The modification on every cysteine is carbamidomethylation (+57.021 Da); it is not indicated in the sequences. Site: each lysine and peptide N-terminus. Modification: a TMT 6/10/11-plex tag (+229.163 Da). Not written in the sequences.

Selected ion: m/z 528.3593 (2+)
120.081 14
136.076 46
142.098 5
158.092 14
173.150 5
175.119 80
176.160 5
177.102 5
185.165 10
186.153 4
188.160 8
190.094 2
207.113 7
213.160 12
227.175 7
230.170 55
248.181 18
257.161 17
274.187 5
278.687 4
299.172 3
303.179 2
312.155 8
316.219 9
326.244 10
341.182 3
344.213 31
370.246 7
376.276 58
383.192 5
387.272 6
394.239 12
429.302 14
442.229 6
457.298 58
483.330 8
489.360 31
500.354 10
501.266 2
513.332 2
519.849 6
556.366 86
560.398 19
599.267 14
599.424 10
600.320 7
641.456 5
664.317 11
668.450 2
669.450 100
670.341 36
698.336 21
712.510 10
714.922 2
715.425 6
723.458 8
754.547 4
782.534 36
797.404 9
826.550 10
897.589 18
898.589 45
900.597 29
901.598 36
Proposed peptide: NLVLLVR (secure)
PTMs: only the fixed ones; Chemical formula: C46[13C]4H91N12[15N]O11; Calculated monoisotopic mass: 1054.7066 Da
Fragment annotation:
120.081 14 ?
136.076 46 ?
142.098 5 ?
158.092 14 y1-NH3
173.150 5 ?
175.119 80 y1
176.160 5 ?
177.102 5 ?
185.165 10 int LV-CO
186.153 4 ?
188.160 8 ?
190.094 2 ?
207.113 7 ?
213.160 12 int LV
227.175 7 int LL
230.170 55 whole tag
248.181 18 ?
257.161 17 y2-NH3
274.187 5 y2
278.687 4 ?
299.172 3 ?
303.179 2 ?
312.155 8 ?
316.219 9 a1
326.244 10 int LVL
341.182 3 ?
344.213 31 b1
370.246 7 y3-NH3
376.276 58 ?
383.192 5 ?
387.272 6 y3
394.239 12 ?
429.302 14 a2
442.229 6 ?
457.298 58 b2
483.330 8 y4-NH3
489.360 31 ?
500.354 10 y4
501.266 2 ?
513.332 2 ?
519.849 6 prec-NH3 2+
556.366 86 b3
560.398 19 ?
599.267 14 ?
599.424 10 y5
600.320 7 ?
641.456 5 a4
664.317 11 ?
668.450 2 ?
669.450 100 b4
670.341 36 ?
698.336 21 ?
712.510 10 y6
714.922 2 ?
715.425 6 ?
723.458 8 ?
754.547 4 ?
782.534 36 b5
797.404 9 ?
826.550 10 ?
897.589 18 ?
898.589 45 ?
900.597 29 ?
901.598 36 ?

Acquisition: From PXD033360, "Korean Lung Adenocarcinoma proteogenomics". The origin of the sample is Homo sapiens. The sample: material: lung tissue; clinical group: never-smoker lung adenocarcinoma without EGFR or ALK alteration; extract: tryptic peptides, high-pH reversed-phase fraction, global proteome; fraction: 2. Peptides were generated by digestion with trypsin. Fragmentation by HCD; spectra measured on Q Exactive.